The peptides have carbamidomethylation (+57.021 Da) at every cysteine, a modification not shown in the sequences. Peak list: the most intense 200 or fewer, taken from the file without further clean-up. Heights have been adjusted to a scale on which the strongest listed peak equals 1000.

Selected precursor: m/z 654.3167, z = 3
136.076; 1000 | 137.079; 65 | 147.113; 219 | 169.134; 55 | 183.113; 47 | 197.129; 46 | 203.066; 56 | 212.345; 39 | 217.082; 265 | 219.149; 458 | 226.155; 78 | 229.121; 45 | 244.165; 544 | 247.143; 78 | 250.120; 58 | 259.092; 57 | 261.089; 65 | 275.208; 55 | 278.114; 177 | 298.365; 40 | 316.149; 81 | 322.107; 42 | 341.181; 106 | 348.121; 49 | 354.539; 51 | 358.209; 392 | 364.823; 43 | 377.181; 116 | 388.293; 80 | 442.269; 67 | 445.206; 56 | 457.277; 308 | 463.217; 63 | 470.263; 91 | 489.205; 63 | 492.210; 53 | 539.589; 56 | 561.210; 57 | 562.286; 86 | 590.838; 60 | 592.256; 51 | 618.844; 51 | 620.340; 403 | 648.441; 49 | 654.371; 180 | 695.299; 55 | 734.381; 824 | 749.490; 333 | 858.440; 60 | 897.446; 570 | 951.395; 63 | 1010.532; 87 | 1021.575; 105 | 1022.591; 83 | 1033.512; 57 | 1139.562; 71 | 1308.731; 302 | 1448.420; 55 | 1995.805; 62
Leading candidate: VFSEVMEELYNYVNPK (confidence 0.99)
Mods: none
Formula: C90H133N19O28S
Source protein: Ribonucleoside-diphosphate reductase (NEMVEDRAFT_v1g158066, A7RFW8)
Residues: 103-118
Order taken from the database: V1-F2, S3-E4, M6-E7
Marked peaks:
| m/z | ion |
|---|---|
| 147.113 | y1+ +K |
| 244.165 | y2+ +P |
| 358.209 | y3+ +N |
| 457.277 | y4+ +V |
| 620.340 | y5+ +Y |
| 734.381 | y6+ +N |
| 897.446 | y7+ +Y |
| 1010.532 | y8+ +L |
| 1139.562 | y9+ +E |
| 247.143 | b2+ +VF |
| 463.217 | b4+ +SE |
| 562.286 | b5+ +V |
| 226.155 | y2-H2O+ |
| 341.181 | y3-NH3+ |
| 445.206 | b4-H2O+ |
| 219.149 | a2+ |
| 217.082 | SE internal |
| 250.120 | YN-CO internal |
| 259.092 | EE internal |
| 261.089 | ME internal |
| 278.114 | YN internal |
| 316.149 | SEV internal |
| 377.181 | NYV internal |
| 136.076 | immonium Y |
| 137.079 | immonium Y 13C |

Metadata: Sample species: Nematostella vectensis. Digested with trypsin. MS instrument: Q Exactive. Processing: isotope clusters collapsed and converted to charge 1; other peaks left as measured.